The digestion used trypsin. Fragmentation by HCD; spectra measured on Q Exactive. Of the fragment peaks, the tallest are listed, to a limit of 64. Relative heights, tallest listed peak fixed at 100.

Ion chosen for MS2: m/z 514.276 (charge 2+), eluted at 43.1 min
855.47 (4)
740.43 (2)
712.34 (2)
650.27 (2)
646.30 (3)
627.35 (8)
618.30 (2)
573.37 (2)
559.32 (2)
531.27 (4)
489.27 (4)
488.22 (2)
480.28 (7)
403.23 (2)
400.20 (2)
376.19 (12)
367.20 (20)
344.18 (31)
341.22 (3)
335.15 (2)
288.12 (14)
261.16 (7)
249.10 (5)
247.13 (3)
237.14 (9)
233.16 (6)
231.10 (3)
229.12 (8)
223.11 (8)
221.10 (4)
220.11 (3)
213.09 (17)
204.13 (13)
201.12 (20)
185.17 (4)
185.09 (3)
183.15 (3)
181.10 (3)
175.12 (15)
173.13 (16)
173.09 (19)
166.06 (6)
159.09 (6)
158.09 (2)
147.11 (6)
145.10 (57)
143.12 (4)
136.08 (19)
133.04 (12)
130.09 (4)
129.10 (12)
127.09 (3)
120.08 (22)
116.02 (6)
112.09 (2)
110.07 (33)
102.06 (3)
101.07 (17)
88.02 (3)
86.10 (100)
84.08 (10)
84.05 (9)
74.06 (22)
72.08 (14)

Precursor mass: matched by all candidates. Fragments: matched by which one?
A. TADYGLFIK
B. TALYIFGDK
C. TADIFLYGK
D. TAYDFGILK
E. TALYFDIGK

C = TADIFLYGK. The number of matched b and y ions is 5 for A, 3 for B, 9 for C, 3 for D and 4 for E.

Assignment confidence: almost certain, 99%
Fragment matches: a(1) at 74.06; imm(K-NH3) at 84.08; imm(L/I) at 86.10; imm(F) at 120.08; y(1)-H2O at 129.10; y(1)-NH3 at 130.09; imm(Y) at 136.08; a(2) at 145.10; y(1) at 147.11; b(2) at 173.09; DI-CO internal at 201.12; y(2) at 204.13; DI internal at 229.12; IF-CO internal at 233.16; IF internal at 261.16; b(3) at 288.12; y(3) at 367.20; DIF internal at 376.19; y(4) at 480.28; DIFL internal at 489.27; y(5) at 627.35; y(6) at 740.43; y(7) at 855.47